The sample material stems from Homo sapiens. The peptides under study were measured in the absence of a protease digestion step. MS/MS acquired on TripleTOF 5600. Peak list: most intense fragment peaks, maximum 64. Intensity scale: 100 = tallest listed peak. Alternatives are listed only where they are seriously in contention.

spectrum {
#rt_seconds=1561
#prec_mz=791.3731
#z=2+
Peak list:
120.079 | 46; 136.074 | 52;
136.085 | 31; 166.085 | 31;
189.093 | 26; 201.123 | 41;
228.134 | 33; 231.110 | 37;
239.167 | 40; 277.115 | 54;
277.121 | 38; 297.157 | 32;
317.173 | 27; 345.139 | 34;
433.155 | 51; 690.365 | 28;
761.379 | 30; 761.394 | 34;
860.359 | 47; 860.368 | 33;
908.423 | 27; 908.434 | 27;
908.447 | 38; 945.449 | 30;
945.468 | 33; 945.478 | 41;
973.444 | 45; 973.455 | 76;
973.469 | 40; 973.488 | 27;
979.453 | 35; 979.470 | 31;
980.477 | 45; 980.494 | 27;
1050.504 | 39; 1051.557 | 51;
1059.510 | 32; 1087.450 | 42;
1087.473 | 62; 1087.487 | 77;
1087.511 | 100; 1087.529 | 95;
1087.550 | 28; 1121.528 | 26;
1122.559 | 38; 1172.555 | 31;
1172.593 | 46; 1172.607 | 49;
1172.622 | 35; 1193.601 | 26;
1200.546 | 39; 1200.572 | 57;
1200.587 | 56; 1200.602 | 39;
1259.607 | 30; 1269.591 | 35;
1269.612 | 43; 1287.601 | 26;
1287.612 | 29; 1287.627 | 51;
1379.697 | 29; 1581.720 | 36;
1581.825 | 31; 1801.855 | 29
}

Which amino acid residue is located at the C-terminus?
Phenylalanine, i.e. F.

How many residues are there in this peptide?
It has 14 residues.

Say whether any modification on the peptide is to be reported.
None to report.

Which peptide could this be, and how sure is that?
1. SDIDRDGTINLSEF [0.99]

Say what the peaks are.
Imm-F = 120.079 | y1 = 166.085 | y2-H2O = 277.121 | b8 = 860.368 | b9 = 973.455 | a10 = 1059.510 | b10 = 1087.511 | a11 = 1172.593 | b11 = 1200.587 | b12-H2O = 1269.612 | b12 = 1287.612 | y12 = 1379.697

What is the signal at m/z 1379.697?
The signal at m/z 1379.697 is annotated y12: the last 12 residues (IDRDGTINLSEF), charge 1+.

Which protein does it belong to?
Calcium and integrin-binding protein 1 (CIB1, Q99828), residues 160 to 173.